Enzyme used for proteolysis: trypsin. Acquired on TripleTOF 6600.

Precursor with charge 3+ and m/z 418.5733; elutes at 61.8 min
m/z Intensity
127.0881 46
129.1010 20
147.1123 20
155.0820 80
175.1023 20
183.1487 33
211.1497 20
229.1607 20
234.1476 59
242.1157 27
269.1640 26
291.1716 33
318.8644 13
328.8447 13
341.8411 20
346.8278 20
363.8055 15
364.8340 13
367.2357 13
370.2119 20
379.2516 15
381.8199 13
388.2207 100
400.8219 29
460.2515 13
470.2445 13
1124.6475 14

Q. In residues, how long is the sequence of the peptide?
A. Residues: 13.

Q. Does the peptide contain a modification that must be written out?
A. No modifications to list.

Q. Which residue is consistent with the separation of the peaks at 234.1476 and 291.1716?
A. It works out to 57.0240, which fits glycine (G) (residue mass 57.0215).

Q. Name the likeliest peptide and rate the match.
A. GPIVSDLAIPGSK (firm)

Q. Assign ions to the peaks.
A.
  127.09 a2
  147.11 y1
  155.08 b2
  234.15 y2
  242.12 internal PGS
  291.17 y3
  367.24 b4
  370.21 y4-H2O
  388.22 y4

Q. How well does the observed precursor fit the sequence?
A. The calculated value is m/z 418.5748, and the resulting error is -3.7 ppm.

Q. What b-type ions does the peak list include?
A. b2 and b4.